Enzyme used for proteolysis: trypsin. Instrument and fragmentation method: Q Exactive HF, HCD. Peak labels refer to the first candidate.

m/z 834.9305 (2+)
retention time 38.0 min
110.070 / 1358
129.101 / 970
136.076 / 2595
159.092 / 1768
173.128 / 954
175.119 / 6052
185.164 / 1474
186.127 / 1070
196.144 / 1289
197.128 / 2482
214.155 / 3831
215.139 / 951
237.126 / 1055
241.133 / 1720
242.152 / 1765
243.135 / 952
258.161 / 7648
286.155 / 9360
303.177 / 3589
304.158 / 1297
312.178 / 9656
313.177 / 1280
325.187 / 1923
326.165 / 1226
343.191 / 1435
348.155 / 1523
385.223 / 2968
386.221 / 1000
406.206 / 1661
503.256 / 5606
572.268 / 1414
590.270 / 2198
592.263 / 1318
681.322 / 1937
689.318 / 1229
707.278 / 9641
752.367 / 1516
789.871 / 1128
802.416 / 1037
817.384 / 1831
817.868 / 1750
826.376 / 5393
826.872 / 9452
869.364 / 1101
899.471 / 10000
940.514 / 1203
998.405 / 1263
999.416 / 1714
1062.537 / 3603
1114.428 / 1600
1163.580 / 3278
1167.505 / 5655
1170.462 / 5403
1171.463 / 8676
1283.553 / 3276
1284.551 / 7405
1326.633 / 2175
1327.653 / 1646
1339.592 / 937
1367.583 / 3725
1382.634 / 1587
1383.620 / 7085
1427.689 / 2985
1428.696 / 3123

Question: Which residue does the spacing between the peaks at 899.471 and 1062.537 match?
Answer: gap=163.066; residue=tyrosine (Y); residue mass=163.063

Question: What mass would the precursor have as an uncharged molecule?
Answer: 1667.846 Da, where the mass equals 2 times (m/z − 1.00728).

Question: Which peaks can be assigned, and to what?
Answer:
- 175.119: y(1)+ +R
- 312.178: y(2)+ +H
- 590.270: y(4)+ +YD
- 802.416: y(6)+ +LV
- 899.471: y(7)+ +P
- 1062.537: y(8)+ +Y
- 1163.580: y(9)+ +T
- 1326.633: y(10)+ +Y
- 1427.689: y(11)+ +T
- 242.152: b(2)+ +QL
- 343.191: b(3)+ +T
- 572.268: y(4)-H2O+
- 325.187: b(3)-H2O+
- 326.165: b(3)-NH3+
- 752.367: b(6)-H2O+
- 214.155: a(2)+
- 110.070: H immonium
- 136.076: Y immonium
- 1428.696: y(11)+ isotope

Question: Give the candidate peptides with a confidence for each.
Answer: QLTYTYPLVYDHR - strong, 90%
Likely interfering peptide: WVVIGDENYGEGSSR/2 at m/z 834.39, with b(2)+ 286.155, b(3)+ 385.223, y(4)+ 406.206, y(6)+ 592.263, y(11)+ 1170.462, y(12)+ 1283.553